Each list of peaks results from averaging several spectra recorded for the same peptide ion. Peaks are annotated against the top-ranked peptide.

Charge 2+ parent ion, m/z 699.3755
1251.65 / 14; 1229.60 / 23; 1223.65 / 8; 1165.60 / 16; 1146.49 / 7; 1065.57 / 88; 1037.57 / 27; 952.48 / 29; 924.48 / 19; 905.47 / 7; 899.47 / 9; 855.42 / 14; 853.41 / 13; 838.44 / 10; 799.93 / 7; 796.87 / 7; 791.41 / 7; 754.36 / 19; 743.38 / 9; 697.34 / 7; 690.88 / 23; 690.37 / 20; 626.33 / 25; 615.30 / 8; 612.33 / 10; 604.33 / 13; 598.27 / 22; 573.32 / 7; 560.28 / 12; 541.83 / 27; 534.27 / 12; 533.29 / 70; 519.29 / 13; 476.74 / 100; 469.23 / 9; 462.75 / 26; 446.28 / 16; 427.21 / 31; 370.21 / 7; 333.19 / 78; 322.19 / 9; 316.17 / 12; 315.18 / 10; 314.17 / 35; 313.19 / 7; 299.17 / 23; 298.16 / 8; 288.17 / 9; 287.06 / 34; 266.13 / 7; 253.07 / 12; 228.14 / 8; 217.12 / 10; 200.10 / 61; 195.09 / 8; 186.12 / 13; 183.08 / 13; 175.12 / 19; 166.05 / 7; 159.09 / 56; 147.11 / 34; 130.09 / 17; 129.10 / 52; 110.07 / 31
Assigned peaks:
m/z 147.11: y1
m/z 333.19: y2
m/z 446.28: y3
m/z 195.09: b2
m/z 853.41: b8
m/z 427.21: b8²⁺
m/z 952.48: b9
m/z 476.74: b9²⁺
m/z 1065.57: b10
m/z 533.29: b10²⁺
m/z 1251.65: b11
m/z 626.33: b11²⁺
m/z 129.10: y1-H2O
m/z 130.09: y1-NH3
m/z 315.18: y2-H2O
m/z 316.17: y2-NH3
m/z 924.48: a9
m/z 1037.57: a10
m/z 1223.65: a11
m/z 690.37: p-H2O²⁺
m/z 110.07: Imm-H
m/z 159.09: Imm-W
m/z 690.88: p-H2O²⁺ M+1
Leading candidate: HGYRGPANVLWK
Confidence: 90%
Also possible: none
Mods: none; Molecular formula: C65H96N20O15; Calculated monoisotopic mass: 1396.7364 Da; Explained intensity: 57%; Bonds covered: 5 of 11; Protein's organism: Escherichia coli; Order taken from the database: H1-G2, Y3-N8

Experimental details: The sample was sourced from Escherichia coli. Peptides were fragmented with HCD.